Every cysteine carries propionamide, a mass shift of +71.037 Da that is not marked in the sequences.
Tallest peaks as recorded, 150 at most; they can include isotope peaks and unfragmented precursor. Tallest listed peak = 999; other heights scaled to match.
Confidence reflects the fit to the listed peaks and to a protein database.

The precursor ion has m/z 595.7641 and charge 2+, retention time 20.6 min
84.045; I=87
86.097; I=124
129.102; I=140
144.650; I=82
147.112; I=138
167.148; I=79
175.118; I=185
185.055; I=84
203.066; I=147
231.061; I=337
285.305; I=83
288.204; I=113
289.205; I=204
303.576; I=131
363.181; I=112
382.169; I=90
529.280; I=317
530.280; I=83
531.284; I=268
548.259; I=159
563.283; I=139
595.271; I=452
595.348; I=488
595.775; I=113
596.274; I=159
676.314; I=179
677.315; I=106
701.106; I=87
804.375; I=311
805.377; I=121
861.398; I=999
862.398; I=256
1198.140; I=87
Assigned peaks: 175.118 = y1 +R | 363.181 = y3 +GM | 548.259 = y5 +NA | 676.314 = y6 +Q | 804.375 = y8 +GA | 861.398 = y9 +G | 231.061 = b2 +DD | 203.066 = a2 | 84.045 = Imm-Q-NH3 | 677.315 = y6 13C | 805.377 = y8 13C | 862.398 = y9 13C
Proposed peptides:
  DDVGGAQNAGMR: 0.99
Molecular formula: C45H75N17O19S | Backbone bonds with an ion: 7 of 11 | Protein's organism: Bos taurus | Residues whose order the peaks leave open: G5-A6, N8-A9, G10-M11

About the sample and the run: Sample: Bos taurus. Conditions of this sample: strain: German Holstein; material: kidney cortex and medulla; medium: total mixed ration, 15% crude protein. Digestion of the proteins employed trypsin. Acquisition instrument: Q Exactive HF.